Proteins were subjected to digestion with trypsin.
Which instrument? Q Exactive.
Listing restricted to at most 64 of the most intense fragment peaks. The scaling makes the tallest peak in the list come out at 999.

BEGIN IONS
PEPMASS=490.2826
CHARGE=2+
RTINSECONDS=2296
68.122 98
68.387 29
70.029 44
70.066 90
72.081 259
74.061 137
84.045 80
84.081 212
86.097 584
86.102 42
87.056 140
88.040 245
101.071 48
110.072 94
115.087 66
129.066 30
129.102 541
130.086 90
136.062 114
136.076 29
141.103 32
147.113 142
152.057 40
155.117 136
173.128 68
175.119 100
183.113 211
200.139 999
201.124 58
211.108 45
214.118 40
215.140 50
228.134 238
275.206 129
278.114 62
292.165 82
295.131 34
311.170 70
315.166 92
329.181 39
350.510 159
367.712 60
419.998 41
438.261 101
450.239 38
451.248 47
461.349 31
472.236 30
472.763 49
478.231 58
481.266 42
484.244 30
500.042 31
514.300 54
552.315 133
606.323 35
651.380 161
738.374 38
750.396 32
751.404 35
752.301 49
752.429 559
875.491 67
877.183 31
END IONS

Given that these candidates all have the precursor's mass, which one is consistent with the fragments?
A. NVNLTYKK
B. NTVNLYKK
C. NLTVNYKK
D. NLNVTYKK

Answer: C
Count of matched b and y ions: 3 for A, 3 for B, 7 for C and 4 for D.

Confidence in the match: 99%
What each peak is: y1 +K 147.113 | y2 +K 275.206 | y4 +NY 552.315 | y5 +V 651.380 | y6 +T 752.429 | b2 +NL 228.134 | b3 +T 329.181 | y1-H2O 129.102 | y1-NH3 130.086 | y6-H2O++ 367.712 | b2-NH3 211.108 | b3-H2O 311.170 | a1 87.056 | a2 200.139 | internal-TV-CO 173.128 | internal-TV-H2O 183.113 | internal-TV 201.124 | internal-VN 214.118 | internal-LT 215.140 | internal-NY 278.114 | internal-YK 292.165 | internal-TVN 315.166 | internal-TVNY 478.231 | imm. V 72.081 | imm. T 74.061 | imm. K-NH3 84.081 | imm. L/I 86.097 | imm. Y 136.076